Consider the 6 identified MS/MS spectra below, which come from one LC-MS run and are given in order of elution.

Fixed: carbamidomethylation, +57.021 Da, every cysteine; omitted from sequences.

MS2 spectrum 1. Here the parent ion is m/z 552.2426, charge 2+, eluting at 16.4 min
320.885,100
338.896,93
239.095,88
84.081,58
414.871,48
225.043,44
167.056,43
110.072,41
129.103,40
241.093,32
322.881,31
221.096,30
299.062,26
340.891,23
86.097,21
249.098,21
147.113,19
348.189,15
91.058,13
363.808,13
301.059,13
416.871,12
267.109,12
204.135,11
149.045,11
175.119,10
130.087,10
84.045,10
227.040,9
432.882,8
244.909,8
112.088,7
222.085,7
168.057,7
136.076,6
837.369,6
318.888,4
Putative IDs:
* EHDTCIGSGK (0.90)
Bonds covered: 4 of 9; Stretches of unproven order: E1-H2, D3-I6, G7-S8
Ion assignments:
* 84.045 = imm. E-H2O
* 84.081 = imm. K-NH3
* 86.097 = imm. L/I
* 110.072 = imm. H
* 129.103 = y1-H2O
* 130.087 = y1-NH3
* 147.113 = y1
* 204.135 = y2
* 249.098 = b2-H2O
* 267.109 = b2
* 348.189 = y4
* 837.369 = y8

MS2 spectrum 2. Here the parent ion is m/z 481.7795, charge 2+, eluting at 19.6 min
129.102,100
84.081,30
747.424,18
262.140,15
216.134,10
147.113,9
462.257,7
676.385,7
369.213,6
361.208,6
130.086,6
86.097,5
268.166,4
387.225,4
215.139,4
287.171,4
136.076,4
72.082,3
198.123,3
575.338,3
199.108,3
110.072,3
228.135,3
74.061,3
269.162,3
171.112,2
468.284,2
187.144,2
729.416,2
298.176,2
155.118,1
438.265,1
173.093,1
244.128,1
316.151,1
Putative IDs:
* SKATLTVDK (0.99)
Bonds covered: 8 of 8; Stretches of unproven order: none
Ion assignments:
* 72.082 = imm. V
* 74.061 = imm. T
* 84.081 = imm. K-NH3
* 86.097 = imm. L/I
* 129.102 = y1-H2O
* 130.086 = y1-NH3
* 147.113 = y1
* 198.123 = b2-H2O
* 199.108 = b2-NH3
* 216.134 = b2
* 244.128 = y2-H2O
* 262.140 = y2
* 269.162 = b3-H2O
* 287.171 = b3
* 316.151 = int TVD
* 361.208 = y3
* 387.225 = int ATLT
* 438.265 = y8 2+
* 462.257 = y4
* 575.338 = y5
* 676.385 = y6
* 729.416 = y7-H2O
* 747.424 = y7

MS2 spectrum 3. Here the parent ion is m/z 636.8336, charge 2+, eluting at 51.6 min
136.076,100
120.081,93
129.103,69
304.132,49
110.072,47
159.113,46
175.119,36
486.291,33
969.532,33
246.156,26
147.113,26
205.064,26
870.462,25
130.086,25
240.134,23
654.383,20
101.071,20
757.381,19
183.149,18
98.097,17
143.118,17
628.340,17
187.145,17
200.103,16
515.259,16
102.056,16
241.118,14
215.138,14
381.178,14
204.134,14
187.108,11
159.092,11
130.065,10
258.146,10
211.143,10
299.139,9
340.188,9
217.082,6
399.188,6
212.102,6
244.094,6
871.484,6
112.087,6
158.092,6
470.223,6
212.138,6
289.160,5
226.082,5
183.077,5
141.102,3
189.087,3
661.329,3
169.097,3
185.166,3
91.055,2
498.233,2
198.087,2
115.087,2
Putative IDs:
* M[Oxidation]GVVIELPEGGR (0.99)
Bonds covered: 8 of 11; Stretches of unproven order: M1-G2, P8-E9
Ion assignments:
* 102.056 = imm. E
* 112.087 = imm. R-NH3
* 158.092 = y1-NH3
* 175.119 = y1
* 205.064 = b2
* 226.082 = int EGG-H2O
* 240.134 = b3-CH4SO
* 244.094 = int EGG
* 289.160 = y3
* 304.132 = b3
* 340.188 = int ELP
* 498.233 = y5-NH3
* 515.259 = y5
* 628.340 = y6
* 757.381 = y7
* 870.462 = y8
* 969.532 = y9

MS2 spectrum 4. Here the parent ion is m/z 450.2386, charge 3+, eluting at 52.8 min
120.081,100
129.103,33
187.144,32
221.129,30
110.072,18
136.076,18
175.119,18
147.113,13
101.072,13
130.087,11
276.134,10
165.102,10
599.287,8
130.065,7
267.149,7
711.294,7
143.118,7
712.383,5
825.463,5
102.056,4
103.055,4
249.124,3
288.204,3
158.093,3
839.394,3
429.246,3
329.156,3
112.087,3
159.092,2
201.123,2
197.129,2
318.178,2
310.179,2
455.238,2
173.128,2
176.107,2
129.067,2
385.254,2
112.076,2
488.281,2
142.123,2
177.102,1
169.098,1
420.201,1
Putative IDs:
* TFFQILGSHGNK (0.99)
Bonds covered: 7 of 11; Stretches of unproven order: T1-F2, F3-Q4, G7-S8, G10-N11
Ion assignments:
* 101.072 = imm. Q
* 110.072 = imm. H
* 120.081 = imm. F
* 129.103 = y1-H2O
* 130.087 = y1-NH3
* 147.113 = y1
* 221.129 = a2
* 249.124 = b2
* 276.134 = int FQ
* 318.178 = y3
* 455.238 = y4
* 599.287 = y6
* 712.383 = y7
* 825.463 = y8

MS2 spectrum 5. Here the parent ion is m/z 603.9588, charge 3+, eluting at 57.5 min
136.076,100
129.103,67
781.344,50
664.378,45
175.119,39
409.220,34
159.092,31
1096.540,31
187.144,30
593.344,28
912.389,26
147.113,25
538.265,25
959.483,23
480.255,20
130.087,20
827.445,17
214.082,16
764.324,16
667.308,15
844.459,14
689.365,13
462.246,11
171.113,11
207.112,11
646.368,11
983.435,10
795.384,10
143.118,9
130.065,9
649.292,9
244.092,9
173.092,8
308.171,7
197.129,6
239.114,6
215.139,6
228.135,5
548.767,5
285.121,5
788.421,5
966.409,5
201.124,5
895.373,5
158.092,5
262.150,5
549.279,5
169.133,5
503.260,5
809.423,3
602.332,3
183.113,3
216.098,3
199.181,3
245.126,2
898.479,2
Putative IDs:
* AVHTALAYAMNEEFSR (0.99)
Bonds covered: 13 of 15; Stretches of unproven order: A1-V2, E13-F14
Ion assignments:
* 136.076 = imm. Y
* 143.118 = a2
* 158.092 = y1-NH3
* 171.113 = b2
* 173.092 = int TA
* 175.119 = y1
* 216.098 = int NE-CO
* 239.114 = int HT
* 244.092 = int NE
* 245.126 = y2-NH3
* 262.150 = y2
* 308.171 = b3
* 409.220 = b4
* 462.246 = b5-H2O
* 480.255 = b5
* 538.265 = y4
* 593.344 = b6
* 646.368 = b7-H2O
* 649.292 = y5-H2O
* 664.378 = b7
* 667.308 = y5
* 764.324 = y6-NH3
* 781.344 = y6
* 809.423 = b8-H2O
* 827.445 = b8
* 895.373 = y7-NH3
* 898.479 = b9
* 912.389 = y7
* 966.409 = y8-NH3
* 983.435 = y8

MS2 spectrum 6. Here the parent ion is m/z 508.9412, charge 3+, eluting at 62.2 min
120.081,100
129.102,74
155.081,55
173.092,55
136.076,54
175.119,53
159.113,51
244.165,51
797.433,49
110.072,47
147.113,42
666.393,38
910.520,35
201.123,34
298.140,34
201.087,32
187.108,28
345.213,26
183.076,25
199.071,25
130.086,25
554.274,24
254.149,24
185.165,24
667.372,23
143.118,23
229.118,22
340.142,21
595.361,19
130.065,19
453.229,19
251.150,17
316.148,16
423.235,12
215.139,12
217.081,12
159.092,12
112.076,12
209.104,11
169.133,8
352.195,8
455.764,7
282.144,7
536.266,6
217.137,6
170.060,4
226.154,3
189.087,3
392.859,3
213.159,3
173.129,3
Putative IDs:
* EAVESVIMAHLTPK (0.99)
Bonds covered: 8 of 13; Stretches of unproven order: E1-A2, V3-V6, H10-L11
Ion assignments:
* 110.072 = imm. H
* 129.102 = y1-H2O
* 130.086 = y1-NH3
* 147.113 = y1
* 173.092 = a2
* 183.076 = b2-H2O
* 201.087 = b2
* 226.154 = y2-H2O
* 244.165 = y2
* 282.144 = b3-H2O
* 298.140 = int VES-H2O
* 316.148 = int VES
* 340.142 = int MAH
* 345.213 = y3
* 352.195 = int HLT
* 423.235 = int AHLT
* 453.229 = int IMAH
* 455.764 = y8 2+
* 595.361 = y5
* 666.393 = y6
* 797.433 = y7
* 910.520 = y8

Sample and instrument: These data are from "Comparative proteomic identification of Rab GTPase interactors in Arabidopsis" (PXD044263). Sample from Arabidopsis thaliana. Experimental condition: strain: Col-0; material: roots; treatment: naphthyl acetic acid; dose: 5 µM; time: 3 days after treatment (17 days growth); medium: 0.3x Murashige and Skoog, 1% sucrose, liquid; extract: anti-GFP co-immunoprecipitation of crosslinked microsomes. Protein digestion was performed with trypsin. Mass spectrometer used: Q Exactive.